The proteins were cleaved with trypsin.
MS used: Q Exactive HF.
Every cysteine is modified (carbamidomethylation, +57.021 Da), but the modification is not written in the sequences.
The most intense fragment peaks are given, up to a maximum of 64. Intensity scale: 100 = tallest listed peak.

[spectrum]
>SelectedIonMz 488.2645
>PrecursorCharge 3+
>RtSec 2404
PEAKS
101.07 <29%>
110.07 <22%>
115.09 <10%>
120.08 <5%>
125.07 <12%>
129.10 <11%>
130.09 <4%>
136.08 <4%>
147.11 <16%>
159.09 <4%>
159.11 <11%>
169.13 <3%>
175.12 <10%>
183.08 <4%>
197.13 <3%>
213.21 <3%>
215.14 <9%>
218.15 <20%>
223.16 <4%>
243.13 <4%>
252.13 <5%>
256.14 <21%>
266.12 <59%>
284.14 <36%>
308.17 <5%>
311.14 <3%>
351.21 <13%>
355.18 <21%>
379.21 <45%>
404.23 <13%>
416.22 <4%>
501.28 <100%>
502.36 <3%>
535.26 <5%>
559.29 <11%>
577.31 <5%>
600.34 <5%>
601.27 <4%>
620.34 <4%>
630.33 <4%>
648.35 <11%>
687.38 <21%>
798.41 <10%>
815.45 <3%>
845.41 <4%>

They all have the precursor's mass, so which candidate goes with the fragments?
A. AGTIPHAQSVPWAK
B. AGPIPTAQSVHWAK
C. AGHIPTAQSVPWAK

(C)

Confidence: high, 99%
Peaks accounted for: 147.11 = y1; 218.15 = y2; 404.23 = y3; 501.28 = y4; 600.34 = y5; 687.38 = y6; 815.45 = y7; 266.12 = b3; 379.21 = b4; 577.31 = b6; 648.35 = b7; 129.10 = y1-H2O; 130.09 = y1-NH3; 798.41 = y7-NH3; 559.29 = b6-H2O; 630.33 = b7-H2O; 845.41 = b9-H2O; 101.07 = a2; 351.21 = a4; 169.13 = internal-VP-CO; 197.13 = internal-VP; 256.14 = internal-PW-CO; 284.14 = internal-PW; 308.17 = internal-GHI; 355.18 = internal-PWA; 110.07 = Imm-H; 159.09 = Imm-W